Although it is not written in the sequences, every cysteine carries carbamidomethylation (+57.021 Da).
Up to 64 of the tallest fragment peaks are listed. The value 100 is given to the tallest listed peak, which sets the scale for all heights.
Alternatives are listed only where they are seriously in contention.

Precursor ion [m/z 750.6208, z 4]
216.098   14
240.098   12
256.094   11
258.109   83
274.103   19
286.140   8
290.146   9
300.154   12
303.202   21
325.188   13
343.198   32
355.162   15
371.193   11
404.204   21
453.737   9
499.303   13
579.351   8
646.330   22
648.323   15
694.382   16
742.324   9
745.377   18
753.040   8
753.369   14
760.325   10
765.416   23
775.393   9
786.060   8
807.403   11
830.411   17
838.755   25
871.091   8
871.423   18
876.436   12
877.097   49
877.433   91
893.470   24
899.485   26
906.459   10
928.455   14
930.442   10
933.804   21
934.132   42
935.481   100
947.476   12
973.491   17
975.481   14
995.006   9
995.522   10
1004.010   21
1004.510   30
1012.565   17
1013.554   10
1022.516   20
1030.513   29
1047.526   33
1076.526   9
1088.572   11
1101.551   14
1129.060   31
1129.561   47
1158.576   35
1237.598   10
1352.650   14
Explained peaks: 935.481 -> y18++, 877.433 -> y25+++ M+1, 258.109 -> b3, 877.097 -> y25+++, 1129.561 -> y21++ M+1, 934.132 -> y27+++ M+1, 1158.576 -> y11, 1047.526 -> y20++, 343.198 -> a4, 1129.060 -> y21++, 1004.510 -> y19++ M+1, 1030.513 -> y9, 838.755 -> y24+++, 646.330 -> y5, 933.804 -> y27+++, 1004.010 -> y19++, 274.103 -> int DGT, 830.411 -> y16++, 973.491 -> y8, 648.323 -> y12++, 1101.551 -> y10, 753.369 -> y21+++ M+1, 1352.650 -> y13, 876.436 -> y7, 300.154 -> int EGI, 240.098 -> b3-H2O, 256.094 -> int DGT-H2O, 371.193 -> b4, 995.006 -> y19-H2O++, 290.146 -> y2, 286.140 -> int GID, 786.060 -> y22+++, 753.040 -> y21+++
Best match: AEGIDGTVYSHPIGLHGHGAGPMVGLWDR, probability 0.99
Mods: none; Molecular formula: C133H199N39O39S; Theoretical neutral mass: 2998.4508 Da; Precursor mass error: +1.1 ppm; Share of listed intensity explained: 68%; Organism: Myxococcus xanthus; Residues whose order the peaks leave open: A1-E2, G6-T7, P12-I13, G14-H16, M23-V24, G25-W27, D28-R29

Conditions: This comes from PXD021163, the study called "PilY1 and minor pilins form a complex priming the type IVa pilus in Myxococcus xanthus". Organism: Myxococcus xanthus DK 1622. Experimental condition: strain: DK1622 derivative. The proteins underwent trypsin digestion. Mass spectrometer used: Q Exactive.